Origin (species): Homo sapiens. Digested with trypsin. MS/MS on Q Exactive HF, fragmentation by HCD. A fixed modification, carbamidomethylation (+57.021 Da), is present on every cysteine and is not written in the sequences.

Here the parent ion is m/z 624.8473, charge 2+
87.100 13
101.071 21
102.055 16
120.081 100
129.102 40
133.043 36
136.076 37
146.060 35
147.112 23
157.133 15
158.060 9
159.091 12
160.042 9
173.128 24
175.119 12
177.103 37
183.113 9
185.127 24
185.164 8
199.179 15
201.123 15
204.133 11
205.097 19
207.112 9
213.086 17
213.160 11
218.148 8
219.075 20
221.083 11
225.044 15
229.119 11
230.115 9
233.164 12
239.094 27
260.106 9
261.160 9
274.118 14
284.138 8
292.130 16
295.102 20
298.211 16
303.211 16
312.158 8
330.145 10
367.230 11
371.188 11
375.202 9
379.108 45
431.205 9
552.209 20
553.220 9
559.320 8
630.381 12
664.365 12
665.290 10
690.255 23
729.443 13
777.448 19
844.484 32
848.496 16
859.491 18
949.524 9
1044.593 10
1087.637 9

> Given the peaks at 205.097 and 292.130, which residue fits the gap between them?
The difference is 87.033, which corresponds to serine (S), residue mass 87.032.

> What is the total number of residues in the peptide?
It contains 12 residues.

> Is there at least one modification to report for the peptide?
No, none to report.

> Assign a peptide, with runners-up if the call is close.
GFSIDVLDALAK [0.99]

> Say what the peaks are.
imm F	120.081
y1-H2O	129.102
a2	177.103
y8	844.484
y1	147.112
b2	205.097
b3	292.130
y2-NH3	201.123
b3-H2O	274.118
y7	729.443
y6	630.381
y10	1044.593
y2	218.148